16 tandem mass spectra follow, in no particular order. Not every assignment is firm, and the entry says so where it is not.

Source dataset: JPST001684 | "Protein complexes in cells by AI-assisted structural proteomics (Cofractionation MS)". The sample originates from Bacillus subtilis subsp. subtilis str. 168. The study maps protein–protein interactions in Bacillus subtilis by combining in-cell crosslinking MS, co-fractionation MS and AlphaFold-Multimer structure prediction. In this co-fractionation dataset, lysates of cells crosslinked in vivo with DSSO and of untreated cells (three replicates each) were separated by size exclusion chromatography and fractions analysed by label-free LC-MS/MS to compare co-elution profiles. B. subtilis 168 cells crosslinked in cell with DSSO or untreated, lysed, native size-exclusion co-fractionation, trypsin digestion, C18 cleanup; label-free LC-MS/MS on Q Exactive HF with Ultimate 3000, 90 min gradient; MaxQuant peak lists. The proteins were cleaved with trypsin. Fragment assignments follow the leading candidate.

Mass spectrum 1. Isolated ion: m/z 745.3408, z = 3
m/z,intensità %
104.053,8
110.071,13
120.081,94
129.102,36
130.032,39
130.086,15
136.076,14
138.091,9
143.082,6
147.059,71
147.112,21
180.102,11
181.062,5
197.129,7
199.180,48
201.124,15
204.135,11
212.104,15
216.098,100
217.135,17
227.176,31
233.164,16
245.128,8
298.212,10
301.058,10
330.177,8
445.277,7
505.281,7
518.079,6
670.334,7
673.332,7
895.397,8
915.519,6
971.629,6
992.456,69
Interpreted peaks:
147.11  y1
505.28  y5
895.40  y8
992.46  y9
129.10  y1-H2O
130.09  y1-NH3
330.18  b3-H2O
233.16  a2
104.05  imm M
120.08  imm F
Top candidate: LFSFNSPFGAC[+71.0371]PTC[+71.0371]DGLGMK
Chance of being right: 60%
Other possibilities: none found
Neutral mass: 2233.001 Da

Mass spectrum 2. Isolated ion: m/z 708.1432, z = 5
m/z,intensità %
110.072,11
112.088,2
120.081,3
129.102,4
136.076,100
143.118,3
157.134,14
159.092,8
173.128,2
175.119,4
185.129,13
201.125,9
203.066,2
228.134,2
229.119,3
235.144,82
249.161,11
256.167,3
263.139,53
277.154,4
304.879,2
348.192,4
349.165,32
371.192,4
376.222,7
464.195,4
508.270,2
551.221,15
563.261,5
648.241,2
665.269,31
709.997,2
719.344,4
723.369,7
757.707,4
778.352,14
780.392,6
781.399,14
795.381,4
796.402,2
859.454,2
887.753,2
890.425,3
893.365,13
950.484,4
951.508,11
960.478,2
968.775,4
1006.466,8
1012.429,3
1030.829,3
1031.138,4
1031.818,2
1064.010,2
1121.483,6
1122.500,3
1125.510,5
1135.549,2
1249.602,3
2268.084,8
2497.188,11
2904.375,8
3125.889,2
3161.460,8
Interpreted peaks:
175.12  y1
349.17  y2
464.20  y3
551.22  y4
665.27  y5
778.35  y6
893.37  y7
1006.47  y8
1121.48  y9
890.43  y15^2
2904.38  y25
968.78  y25^3
1030.83  y27^3
3161.46  y28
263.14  b2
376.22  b3
648.24  y5-NH3
235.14  a2
157.13  LA-CO internal
173.13  SL-CO internal
185.13  LA internal
201.13  SL internal
203.07  SD internal
228.13  LN internal
229.12  LD internal
249.16  YL-CO internal
256.17  LAA internal
277.15  YL internal
348.19  YLA internal
371.19  LAAD internal
508.27  IAWH internal
110.07  imm H
112.09  imm R-NH3
136.08  imm Y
159.09  imm W
Top candidate: VYLAADPDREGEAIAWHLAHSLDLDLNSDC[+71.0371]R
Chance of being right: 90%
Other possibilities: none found
Neutral mass: 3535.680 Da

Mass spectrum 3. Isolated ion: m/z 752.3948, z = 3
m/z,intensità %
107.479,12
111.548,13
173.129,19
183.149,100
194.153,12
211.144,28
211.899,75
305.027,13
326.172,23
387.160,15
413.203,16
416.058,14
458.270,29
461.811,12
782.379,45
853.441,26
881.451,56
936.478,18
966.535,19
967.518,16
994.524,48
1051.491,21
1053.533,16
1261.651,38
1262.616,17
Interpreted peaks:
1261.65  y10
782.38  b7
994.52  b9
326.17  y5-NH3^2
Top candidate: ENLPQEAIVGKFNFYKETK
Chance of being right: 60%
Other possibilities: none found
Neutral mass: 2254.163 Da

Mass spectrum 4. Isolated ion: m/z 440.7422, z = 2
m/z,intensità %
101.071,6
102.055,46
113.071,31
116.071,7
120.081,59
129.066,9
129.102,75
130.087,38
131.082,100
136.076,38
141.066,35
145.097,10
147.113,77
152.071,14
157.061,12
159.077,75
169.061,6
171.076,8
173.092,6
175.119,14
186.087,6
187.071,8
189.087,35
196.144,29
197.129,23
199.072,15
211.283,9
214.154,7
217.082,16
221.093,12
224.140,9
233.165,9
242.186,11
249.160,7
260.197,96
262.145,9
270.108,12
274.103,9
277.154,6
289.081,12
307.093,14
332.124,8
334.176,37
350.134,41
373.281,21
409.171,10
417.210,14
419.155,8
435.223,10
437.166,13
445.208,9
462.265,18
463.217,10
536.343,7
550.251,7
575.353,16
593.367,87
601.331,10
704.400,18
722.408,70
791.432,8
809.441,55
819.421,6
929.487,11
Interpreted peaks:
147.11  y1
260.20  y2
373.28  y3
536.34  y4
593.37  y5
722.41  y6
809.44  y7
159.08  b2
129.10  y1-H2O
130.09  y1-NH3
242.19  y2-H2O
704.40  y6-H2O
791.43  y7-H2O
141.07  b2-H2O
270.11  b3-H2O
131.08  a2
169.06  EG-H2O internal
187.07  EG internal
189.09  SE-CO internal
199.07  SE-H2O internal
217.08  SE internal
221.09  GY internal
249.16  YI-CO internal
274.10  SEG internal
277.15  YI internal
332.12  EGY-H2O internal
334.18  GYI internal
350.13  EGY internal
437.17  SEGY internal
463.22  EGYI internal
102.06  imm E
136.08  imm Y
Top candidate: ASEGYILK
Chance of being right: 99%
Other possibilities: none found
Mods: none | Backbone bonds with an ion: 7 of 7 | Neutral mass: 879.470 Da | Order taken from the database: none

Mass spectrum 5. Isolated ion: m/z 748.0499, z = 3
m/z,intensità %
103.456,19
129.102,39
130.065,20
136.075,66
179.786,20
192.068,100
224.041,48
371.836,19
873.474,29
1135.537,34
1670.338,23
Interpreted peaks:
873.47  y7
1135.54  b9
136.08  imm Y
Top candidate: AREQLSWTYPHQEVTQIR
Chance of being right: 60%
Other possibilities: none found
Neutral mass: 2241.128 Da

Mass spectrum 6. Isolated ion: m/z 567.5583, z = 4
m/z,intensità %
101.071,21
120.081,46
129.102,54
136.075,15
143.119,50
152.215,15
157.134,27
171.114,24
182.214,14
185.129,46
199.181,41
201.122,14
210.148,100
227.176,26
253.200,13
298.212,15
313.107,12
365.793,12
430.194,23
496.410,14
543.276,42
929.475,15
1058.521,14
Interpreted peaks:
929.48  y7
1058.52  y8
430.19  b4
543.28  b5
129.10  y1-H2O
298.21  ALL internal
101.07  imm Q
120.08  imm F
136.08  imm Y
Top candidate: DKDAIQAALLAVEVC[+71.0371]AFYKK
Chance of being right: 60%
Other possibilities: none found
Neutral mass: 2266.204 Da

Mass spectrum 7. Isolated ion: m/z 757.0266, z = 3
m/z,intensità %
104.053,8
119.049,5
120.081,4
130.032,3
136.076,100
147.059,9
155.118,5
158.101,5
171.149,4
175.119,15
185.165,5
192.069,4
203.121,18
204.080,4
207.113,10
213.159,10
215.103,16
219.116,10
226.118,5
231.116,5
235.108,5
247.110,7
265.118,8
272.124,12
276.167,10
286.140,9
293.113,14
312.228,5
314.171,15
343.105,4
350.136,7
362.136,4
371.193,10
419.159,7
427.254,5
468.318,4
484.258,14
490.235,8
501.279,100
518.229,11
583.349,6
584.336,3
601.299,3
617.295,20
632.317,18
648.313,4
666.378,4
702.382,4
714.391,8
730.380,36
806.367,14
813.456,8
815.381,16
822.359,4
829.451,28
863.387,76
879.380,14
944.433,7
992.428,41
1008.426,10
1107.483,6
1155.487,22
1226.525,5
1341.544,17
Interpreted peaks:
175.12  y1
276.17  y2
501.28  y4
632.32  y5
806.37  y6
863.39  y7
992.43  y8
1155.49  y9
1226.53  y10
1341.54  y11
247.11  b2
362.14  b3
419.16  b4
518.23  b5
617.30  b6
730.38  b7
829.45  b8
484.26  y4-NH3
666.38  b7-CH4SO
219.12  a2
490.24  a5
702.38  a7
185.17  VL-CO internal
207.11  AY-CO internal
213.16  VL internal
215.10  VD internal
226.12  PQ internal
235.11  AY internal
265.12  YE-CO internal
272.12  VDG internal
286.14  VDA internal
293.11  YE internal
312.23  VVL internal
314.17  VVD internal
350.14  DAY internal
371.19  VDGV internal
427.25  LVVD internal
104.05  imm M
136.08  imm Y
Top candidate: M[+15.9949]VDGVVLVVDAYEGC[+71.0371]MPQTR
Chance of being right: 90%
Other possibilities: none found
Neutral mass: 2268.058 Da

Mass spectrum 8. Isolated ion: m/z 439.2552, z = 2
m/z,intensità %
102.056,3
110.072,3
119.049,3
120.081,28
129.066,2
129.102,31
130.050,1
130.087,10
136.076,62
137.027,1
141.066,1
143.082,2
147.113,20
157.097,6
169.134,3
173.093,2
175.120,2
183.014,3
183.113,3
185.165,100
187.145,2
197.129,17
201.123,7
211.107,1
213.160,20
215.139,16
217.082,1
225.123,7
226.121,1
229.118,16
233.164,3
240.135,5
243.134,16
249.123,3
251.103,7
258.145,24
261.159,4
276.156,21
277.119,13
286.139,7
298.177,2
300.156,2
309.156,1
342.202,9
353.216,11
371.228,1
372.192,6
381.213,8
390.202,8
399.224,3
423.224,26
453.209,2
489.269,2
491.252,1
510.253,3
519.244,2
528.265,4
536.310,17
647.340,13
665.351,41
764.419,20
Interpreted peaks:
147.11  y1
276.16  y2
423.22  y3
536.31  y4
665.35  y5
764.42  y6
213.16  b2
342.20  b3
129.10  y1-H2O
130.09  y1-NH3
258.15  y2-H2O
647.34  y5-H2O
185.17  a2
201.12  VE-CO internal
211.11  VE-H2O internal
215.14  EL-CO internal
225.12  EL-H2O internal
229.12  VE internal
233.16  LF-CO internal
243.13  EL internal
249.12  FE-CO internal
261.16  LF internal
277.12  FE internal
372.19  ELF-H2O internal
390.20  ELF internal
489.27  VELF internal
519.24  ELFE internal
102.06  imm E
120.08  imm F
Top candidate: LVELFEK
Chance of being right: 99%
Other possibilities: none found
Mods: none | Backbone bonds with an ion: 6 of 6 | Neutral mass: 876.496 Da | Order taken from the database: none

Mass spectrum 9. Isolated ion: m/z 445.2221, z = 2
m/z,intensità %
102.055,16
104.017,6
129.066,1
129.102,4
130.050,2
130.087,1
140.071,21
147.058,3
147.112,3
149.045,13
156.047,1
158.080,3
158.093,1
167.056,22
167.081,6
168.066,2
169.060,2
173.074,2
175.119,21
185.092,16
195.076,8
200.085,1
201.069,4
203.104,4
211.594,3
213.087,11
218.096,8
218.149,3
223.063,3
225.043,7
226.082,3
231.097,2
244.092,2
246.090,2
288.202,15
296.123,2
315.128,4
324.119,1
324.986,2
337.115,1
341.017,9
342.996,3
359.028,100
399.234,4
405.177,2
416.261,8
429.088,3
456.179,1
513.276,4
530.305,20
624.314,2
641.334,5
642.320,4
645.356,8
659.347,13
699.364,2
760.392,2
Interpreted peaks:
175.12  y1
288.20  y2
416.26  y3
530.31  y4
659.35  y5
760.39  y6
231.10  b2
158.09  y1-NH3
399.23  y3-NH3
513.28  y4-NH3
641.33  y5-H2O
642.32  y5-NH3
213.09  b2-H2O
102.06  a1
203.10  a2
Top candidate: ETENQLR
Chance of being right: 99%
Other possibilities: none found
Mods: none | Backbone bonds with an ion: 6 of 6 | Neutral mass: 888.430 Da | Order taken from the database: none

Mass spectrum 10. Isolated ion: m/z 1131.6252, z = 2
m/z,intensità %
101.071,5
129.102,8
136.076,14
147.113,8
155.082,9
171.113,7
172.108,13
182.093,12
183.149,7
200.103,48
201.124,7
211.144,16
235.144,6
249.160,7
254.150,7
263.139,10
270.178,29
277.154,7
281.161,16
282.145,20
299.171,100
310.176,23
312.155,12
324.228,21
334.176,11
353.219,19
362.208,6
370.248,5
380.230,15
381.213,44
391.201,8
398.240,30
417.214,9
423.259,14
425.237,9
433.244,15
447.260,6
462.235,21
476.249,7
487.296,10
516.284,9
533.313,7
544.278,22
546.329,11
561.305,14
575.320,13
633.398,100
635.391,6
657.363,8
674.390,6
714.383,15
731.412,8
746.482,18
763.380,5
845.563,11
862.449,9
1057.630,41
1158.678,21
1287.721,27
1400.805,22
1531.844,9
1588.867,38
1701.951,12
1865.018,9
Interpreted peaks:
147.11  y1
310.18  y2
423.26  y3
633.40  y5
746.48  y6
1057.63  y9
1158.68  y10
1287.72  y11
1400.81  y12
1531.84  y13
1588.87  y14
1701.95  y15
1865.02  y16
200.10  b2
299.17  b3
398.24  b4
561.31  b5
674.39  b6
731.41  b7
862.45  b8
129.10  y1-H2O
182.09  b2-H2O
281.16  b3-H2O
282.15  b3-NH3
380.23  b4-H2O
381.21  b4-NH3
544.28  b5-NH3
657.36  b6-NH3
714.38  b7-NH3
101.07  a1
172.11  a2
370.25  a4
533.31  a5
171.11  AV internal
183.15  LP-CO internal
211.14  LP internal
235.14  VY-CO internal
249.16  YL-CO internal
263.14  VY internal
277.15  YL internal
312.16  PDV internal
324.23  LPL internal
334.18  YLG internal
362.21  VVY internal
425.24  PDVL internal
433.24  AVVY internal
487.30  PLLY internal
136.08  imm Y
Top candidate: QAVVYLGMIETPDVLPLLYK
Chance of being right: 99%
Other possibilities: none found
Mods: none | Backbone bonds with an ion: 15 of 19 | Neutral mass: 2261.236 Da | Order taken from the database: Q1-A2, P12-V14, P16-L17

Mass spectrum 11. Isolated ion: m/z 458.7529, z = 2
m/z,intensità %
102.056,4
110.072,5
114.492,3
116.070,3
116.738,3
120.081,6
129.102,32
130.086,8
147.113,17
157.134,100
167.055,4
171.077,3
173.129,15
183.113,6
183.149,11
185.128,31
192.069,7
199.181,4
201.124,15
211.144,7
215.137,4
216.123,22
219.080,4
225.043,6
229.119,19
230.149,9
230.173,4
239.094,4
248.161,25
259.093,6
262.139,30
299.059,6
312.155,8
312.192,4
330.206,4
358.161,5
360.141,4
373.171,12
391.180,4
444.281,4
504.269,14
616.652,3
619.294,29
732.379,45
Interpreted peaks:
147.11  y1
262.14  y2
391.18  y3
504.27  y4
619.29  y5
732.38  y6
185.13  b2
129.10  y1-H2O
130.09  y1-NH3
373.17  y3-H2O
157.13  a2
201.12  ID-CO internal
229.12  ID internal
358.16  DLE internal
102.06  imm E
Top candidate: ALIDLEDK
Chance of being right: 99%
Other possibilities: none found
Mods: none | Backbone bonds with an ion: 6 of 7 | Neutral mass: 915.491 Da | Order taken from the database: A1-L2

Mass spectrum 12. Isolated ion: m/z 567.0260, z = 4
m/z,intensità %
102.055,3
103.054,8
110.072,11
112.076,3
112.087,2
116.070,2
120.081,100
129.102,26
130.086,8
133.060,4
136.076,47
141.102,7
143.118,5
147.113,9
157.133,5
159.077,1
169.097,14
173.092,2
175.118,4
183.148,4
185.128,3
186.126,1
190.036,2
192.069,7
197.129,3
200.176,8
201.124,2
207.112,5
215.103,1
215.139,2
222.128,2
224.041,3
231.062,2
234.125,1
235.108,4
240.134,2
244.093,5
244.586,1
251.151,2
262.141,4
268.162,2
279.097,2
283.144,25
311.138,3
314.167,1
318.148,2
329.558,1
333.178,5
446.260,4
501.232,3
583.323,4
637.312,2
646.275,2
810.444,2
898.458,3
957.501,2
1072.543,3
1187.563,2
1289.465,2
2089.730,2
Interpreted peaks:
147.11  y1
262.14  y2
333.18  y3
446.26  y4
583.32  y5
810.44  y7
957.50  y8
1072.54  y9
1187.56  y10
311.14  b2
129.10  y1-H2O
130.09  y1-NH3
646.28  b11-NH3^2
283.14  a2
141.10  PA-CO internal
157.13  IA-CO internal
169.10  PA internal
185.13  IA internal
215.10  VD internal
231.06  DD internal
244.09  DQ internal
251.15  LH internal
279.10  YD internal
501.23  DQKE internal
102.06  imm E
110.07  imm H
120.08  imm F
136.08  imm Y
Top candidate: FYDQKEPAVDDFNLHIADK
Chance of being right: 99%
Other possibilities: none found
Mods: none | Backbone bonds with an ion: 10 of 18 | Neutral mass: 2264.075 Da | Order taken from the database: F1-Y2, D3-V9, N13-L14

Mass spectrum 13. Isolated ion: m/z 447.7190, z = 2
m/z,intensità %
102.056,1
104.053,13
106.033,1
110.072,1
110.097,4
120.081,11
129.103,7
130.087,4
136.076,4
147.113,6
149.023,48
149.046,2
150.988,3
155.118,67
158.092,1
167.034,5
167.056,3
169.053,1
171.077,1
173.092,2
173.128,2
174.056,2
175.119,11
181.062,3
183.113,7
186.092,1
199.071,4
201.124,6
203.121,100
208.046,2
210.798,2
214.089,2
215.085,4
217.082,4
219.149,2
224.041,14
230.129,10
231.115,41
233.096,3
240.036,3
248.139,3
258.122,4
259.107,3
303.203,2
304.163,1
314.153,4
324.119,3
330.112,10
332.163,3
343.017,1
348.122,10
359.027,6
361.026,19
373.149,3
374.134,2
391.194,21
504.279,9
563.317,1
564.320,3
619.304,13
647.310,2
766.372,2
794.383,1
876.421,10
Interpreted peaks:
175.12  y1
304.16  y2
391.19  y3
504.28  y4
619.30  y5
766.37  y6
158.09  y1-NH3
258.12  b2-H2O
259.11  b2-NH3
373.15  b3-H2O
374.13  b3-NH3
248.14  a2
102.06  imm E
120.08  imm F
Top candidate: QFDISER
Chance of being right: 99%
Other possibilities: none found
Mods: none | Backbone bonds with an ion: 6 of 6 | Neutral mass: 893.423 Da | Order taken from the database: none

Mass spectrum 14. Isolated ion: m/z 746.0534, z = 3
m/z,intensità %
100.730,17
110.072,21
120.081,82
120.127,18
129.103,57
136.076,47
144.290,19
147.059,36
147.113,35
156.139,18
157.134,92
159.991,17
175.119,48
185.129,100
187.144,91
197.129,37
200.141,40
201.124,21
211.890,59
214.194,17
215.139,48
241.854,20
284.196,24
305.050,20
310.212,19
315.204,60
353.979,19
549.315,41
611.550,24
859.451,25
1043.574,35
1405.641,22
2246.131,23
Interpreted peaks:
147.11  y1
315.20  y3
549.32  y5
859.45  y7
1043.57  y9
185.13  b2
284.20  b3
129.10  y1-H2O
200.14  y2-H2O
201.12  y2-NH3
157.13  a2
110.07  imm H
120.08  imm F
136.08  imm Y
Top candidate: IAVFTESGTC[+71.0371]LAIYFPHPAK
Chance of being right: 90%
Other possibilities: none found
Neutral mass: 2235.138 Da

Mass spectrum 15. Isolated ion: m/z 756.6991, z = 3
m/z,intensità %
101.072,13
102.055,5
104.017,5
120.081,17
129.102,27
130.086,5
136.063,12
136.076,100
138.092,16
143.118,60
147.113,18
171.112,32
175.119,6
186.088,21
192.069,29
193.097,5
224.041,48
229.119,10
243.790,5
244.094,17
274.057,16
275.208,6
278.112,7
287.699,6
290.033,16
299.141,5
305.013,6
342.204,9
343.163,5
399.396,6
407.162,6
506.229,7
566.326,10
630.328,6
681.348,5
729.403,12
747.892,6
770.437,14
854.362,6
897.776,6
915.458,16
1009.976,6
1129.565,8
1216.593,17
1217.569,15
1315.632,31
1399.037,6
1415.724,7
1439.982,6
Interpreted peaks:
147.11  y1
275.21  y2
566.33  y4
681.35  y5
915.46  y7
1129.57  y9
1216.59  y10
1315.63  y11
171.11  b2
854.36  b8
129.10  y1-H2O
130.09  y1-NH3
143.12  a2
186.09  AGG internal
244.09  DQ internal
278.11  GGY internal
343.16  DQV internal
101.07  imm Q
136.08  imm Y
Top candidate: VAGGYYDQVVSDVYADYQKK
Chance of being right: 99%
Other possibilities: none found
Mods: none | Backbone bonds with an ion: 10 of 19 | Neutral mass: 2267.075 Da | Order taken from the database: V1-A2, G3-Q8, D12-V13, Y14-A15, Y17-Q18

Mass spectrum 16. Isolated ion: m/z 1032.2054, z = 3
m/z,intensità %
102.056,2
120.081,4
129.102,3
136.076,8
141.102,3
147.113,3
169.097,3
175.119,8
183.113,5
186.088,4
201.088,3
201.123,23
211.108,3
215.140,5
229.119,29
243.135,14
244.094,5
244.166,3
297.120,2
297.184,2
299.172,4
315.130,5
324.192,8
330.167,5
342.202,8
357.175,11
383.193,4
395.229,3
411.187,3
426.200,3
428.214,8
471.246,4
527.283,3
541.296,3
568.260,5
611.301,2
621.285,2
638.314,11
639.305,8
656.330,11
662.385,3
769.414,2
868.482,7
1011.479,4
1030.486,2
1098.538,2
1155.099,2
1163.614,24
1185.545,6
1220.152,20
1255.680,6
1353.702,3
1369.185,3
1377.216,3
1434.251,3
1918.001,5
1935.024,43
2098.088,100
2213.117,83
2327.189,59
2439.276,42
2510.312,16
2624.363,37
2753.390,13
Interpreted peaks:
175.12  y1
868.48  y6
1935.02  y16
2098.09  y17
2213.12  y18
1163.61  y19^2
2439.28  y20
1220.15  y20^2
2510.31  y21
1255.68  y21^2
2624.36  y22
2753.39  y23
1377.22  y23^2
229.12  b2
342.20  b3
471.25  b4
656.33  b6
769.41  b7
1918.00  y16-NH3
1098.54  y18-NH3^2
1155.10  y19-NH3^2
211.11  b2-H2O
324.19  b3-H2O
568.26  b5-NH3
638.31  b6-H2O
639.31  b6-NH3
102.06  a1
201.12  a2
186.09  NA internal
215.14  TL internal
243.14  LE internal
244.09  EN internal
297.12  ENA-H2O internal
299.17  NAL internal
315.13  ENA internal
357.18  LEN internal
428.21  LENA internal
120.08  imm F
136.08  imm Y
Top candidate: EVLENALIDYPGTLLFVSHDRYFINR
Chance of being right: 90%
Other possibilities: none found
Mods: none | Backbone bonds with an ion: 11 of 25 | Neutral mass: 3093.594 Da | Order taken from the database: E1-V2, P11-D20, R21-N25